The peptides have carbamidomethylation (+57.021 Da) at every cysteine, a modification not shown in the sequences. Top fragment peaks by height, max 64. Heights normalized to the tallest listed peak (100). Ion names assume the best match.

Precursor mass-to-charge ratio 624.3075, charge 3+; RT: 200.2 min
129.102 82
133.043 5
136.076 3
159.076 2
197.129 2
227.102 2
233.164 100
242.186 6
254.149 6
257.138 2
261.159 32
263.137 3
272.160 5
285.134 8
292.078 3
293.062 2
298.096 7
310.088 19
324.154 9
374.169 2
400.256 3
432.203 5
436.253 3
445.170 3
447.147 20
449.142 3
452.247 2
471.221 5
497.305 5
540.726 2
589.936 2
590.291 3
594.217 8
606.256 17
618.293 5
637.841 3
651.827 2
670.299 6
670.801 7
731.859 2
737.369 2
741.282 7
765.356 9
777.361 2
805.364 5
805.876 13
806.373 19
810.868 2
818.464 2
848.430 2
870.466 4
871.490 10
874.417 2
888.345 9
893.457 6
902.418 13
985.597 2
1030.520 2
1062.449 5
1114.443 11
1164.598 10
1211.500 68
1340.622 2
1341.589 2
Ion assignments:
* 310.088 = y2
* 447.147 = y3
* 594.217 = y4
* 741.282 = y5
* 888.345 = y6
* 1114.443 = y8
* 1211.500 = y9
* 606.256 = y9++
* 670.299 = y10++
* 805.876 = y13++
* 261.159 = b2
* 292.078 = y2-H2O
* 233.164 = a2
* 618.293 = precursor-H2O+++
* 159.076 = int(TG)
* 227.102 = int(PE)
* 242.186 = int(IK)
* 254.149 = int(LTG-H2O)
* 257.138 = int(FH-CO)
* 272.160 = int(LTG)
* 285.134 = int(FH)
* 298.096 = int(HC)
* 324.154 = int(PPE)
* 374.169 = int(PEF)
* 400.256 = int(TGIK)
* 432.203 = int(FFH)
* 452.247 = int(KPPE)
* 471.221 = int(PPEF)
* 765.356 = int(PPEFFF)
* 805.364 = int(PEFFFH)
* 133.043 = imm. C(cam)
* 670.801 = y10++ iso1
* 806.373 = y13++ iso1
Best match: FLTGIKPPEFFFHCM - 99%
Modified residues: only the fixed ones
Elemental formula: C91H127N19O20S2
Calculated monoisotopic mass: 1869.8946 Da
Error: +3.2 ppm
Explained intensity: 70%

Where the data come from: The specimen is from Homo sapiens. Sample conditions: strain: LoVo. Fragmentation mode: HCD.